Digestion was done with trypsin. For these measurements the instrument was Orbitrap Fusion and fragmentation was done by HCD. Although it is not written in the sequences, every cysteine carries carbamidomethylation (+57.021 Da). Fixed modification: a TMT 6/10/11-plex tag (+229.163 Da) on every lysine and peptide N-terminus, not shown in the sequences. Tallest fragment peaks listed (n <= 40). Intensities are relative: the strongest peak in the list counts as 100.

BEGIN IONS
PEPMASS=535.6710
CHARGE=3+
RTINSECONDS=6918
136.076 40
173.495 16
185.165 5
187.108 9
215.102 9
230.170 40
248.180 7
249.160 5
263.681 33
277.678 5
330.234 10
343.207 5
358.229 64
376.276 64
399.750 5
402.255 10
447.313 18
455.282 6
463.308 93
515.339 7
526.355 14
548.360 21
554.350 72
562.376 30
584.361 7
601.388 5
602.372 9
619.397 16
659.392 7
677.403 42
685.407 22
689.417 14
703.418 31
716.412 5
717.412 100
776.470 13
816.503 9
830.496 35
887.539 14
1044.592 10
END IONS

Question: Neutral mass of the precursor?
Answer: The m/z less the proton mass (1.00728), all multiplied by 3, is 1603.991 Da.

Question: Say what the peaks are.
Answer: y1 +K (376.276) | y2 +A (447.313) | y3 +T (548.360) | y4 +A (619.397) | b2 +TA (402.255) | b3 +L (515.339) | b4 +S (602.372) | b5 +T (703.418) | b6 +I (816.503) | b7 +A (887.539) | y4-H2O (601.388) | b4-H2O (584.361) | b5-H2O (685.407) | intact tag (230.170)

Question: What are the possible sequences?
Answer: TALSTIAVATAK
Estimated confidence: near certain
Next best: -
Looks chimeric with: QPVYIVDVSK (3+), giving b2 (455.282) | y2 (463.308) | b3 (554.350) | y3 (562.376) | y4 (677.403) | b4 (717.412) | y5 (776.470) | b5 (830.496) | b7 (1044.592)